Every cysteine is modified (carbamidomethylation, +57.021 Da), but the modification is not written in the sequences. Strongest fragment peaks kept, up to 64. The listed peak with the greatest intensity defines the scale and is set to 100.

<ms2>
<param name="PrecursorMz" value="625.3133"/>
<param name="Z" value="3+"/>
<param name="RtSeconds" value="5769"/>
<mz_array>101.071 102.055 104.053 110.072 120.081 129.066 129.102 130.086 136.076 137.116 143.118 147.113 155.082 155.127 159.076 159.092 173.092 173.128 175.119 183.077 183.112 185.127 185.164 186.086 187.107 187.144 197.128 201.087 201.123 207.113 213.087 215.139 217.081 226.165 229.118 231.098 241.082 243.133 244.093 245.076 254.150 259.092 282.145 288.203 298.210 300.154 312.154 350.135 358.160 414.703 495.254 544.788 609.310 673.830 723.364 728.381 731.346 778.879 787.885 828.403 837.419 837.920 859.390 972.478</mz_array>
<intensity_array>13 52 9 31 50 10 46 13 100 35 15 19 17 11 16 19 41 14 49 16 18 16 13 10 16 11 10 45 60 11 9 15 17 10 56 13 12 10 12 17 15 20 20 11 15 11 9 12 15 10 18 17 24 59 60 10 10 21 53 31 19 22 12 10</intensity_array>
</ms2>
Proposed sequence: EAVEVEEVIEESRAER (0.99)
Chemical formula: C77H128N22O32
Theoretical neutral mass: 1872.9065 Da
Matched intensity: 39%
Bond coverage: 8 of 15
Protein: Caveolae-associated protein 1 (CAVIN1, Q6NZI2)
Protein positions: 205-220
Observed mass: 1872.918 Da
Fragment assignments: 723.364 y12 2+, 673.830 y11 2+, 787.885 y13 2+, 102.055 a1, 175.119 y1, 201.087 b2, 173.092 a2, 609.310 y10 2+, 837.920 y14 2+ iso1, 778.879 y13-H2O 2+, 282.145 b3-H2O, 837.419 y14 2+, 495.254 y8 2+, 544.788 y9 2+, 183.077 b2-H2O, 358.160 internal EVE, 859.390 y7-NH3, 300.154 b3, 972.478 y8-NH3

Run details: Source species: Homo sapiens. Precursors were fragmented using HCD.